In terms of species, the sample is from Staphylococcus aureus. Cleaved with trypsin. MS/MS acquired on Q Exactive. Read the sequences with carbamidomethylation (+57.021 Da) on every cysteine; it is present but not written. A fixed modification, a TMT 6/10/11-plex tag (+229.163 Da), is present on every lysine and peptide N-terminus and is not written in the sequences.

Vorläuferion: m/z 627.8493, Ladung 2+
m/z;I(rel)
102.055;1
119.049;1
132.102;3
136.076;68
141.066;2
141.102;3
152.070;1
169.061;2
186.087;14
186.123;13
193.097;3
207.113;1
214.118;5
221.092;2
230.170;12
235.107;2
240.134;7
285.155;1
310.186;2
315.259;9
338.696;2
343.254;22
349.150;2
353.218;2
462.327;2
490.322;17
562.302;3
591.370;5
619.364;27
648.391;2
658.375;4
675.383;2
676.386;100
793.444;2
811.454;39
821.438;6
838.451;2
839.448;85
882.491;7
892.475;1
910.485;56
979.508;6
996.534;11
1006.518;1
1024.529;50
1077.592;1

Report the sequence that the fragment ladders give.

Precursor m/z 627.8493 at 2+ works out to 1253.684 Da neutral mass.

b ladder from the N-terminus, baseline proton = 1.007:
b1 343.254: +342.247 = L/I with the terminal +229.16
b2 490.322: +147.068 = F
b3 619.364: +129.042 = E
b4 676.386: +57.022 = G
b5 839.448: +163.062 = Y
b6 910.485: +71.037 = A
b7 1024.529: +114.044 = N
Beyond the last b ion, up to the whole peptide (MH+, less water): 212.15 = a gap consistent with L/I + V

These singly charged ions give only part of the sequence: LFEGYAN(212.15 Da). I and L are not distinguished.

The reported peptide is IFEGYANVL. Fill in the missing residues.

212.15: VL, 212.152 by calculation
Calculated mass 1253.686 Da; observed 1253.684 Da.

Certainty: confident, 99%
Peaks accounted for:
| m/z | ion |
|---|---|
| 132.102 | y1 |
| 343.254 | b1 |
| 490.322 | b2 |
| 619.364 | b3 |
| 676.386 | b4 |
| 839.448 | b5 |
| 910.485 | b6 |
| 1024.529 | b7 |
| 658.375 | b4-H2O |
| 821.438 | b5-H2O |
| 892.475 | b6-H2O |
| 1006.518 | b7-H2O |
| 315.259 | a1 |
| 462.327 | a2 |
| 591.370 | a3 |
| 648.391 | a4 |
| 811.454 | a5 |
| 882.491 | a6 |
| 996.534 | a7 |
| 186.087 | int. AN |
| 186.123 | int. NV-CO |
| 193.097 | int. GY-CO |
| 207.113 | int. YA-CO |
| 214.118 | int. NV |
| 221.092 | int. GY |
| 235.107 | int. YA |
| 285.155 | int. ANV |
| 349.150 | int. YAN |
| 102.055 | imm. E |
| 136.076 | imm. Y |
| 230.170 | intact tag |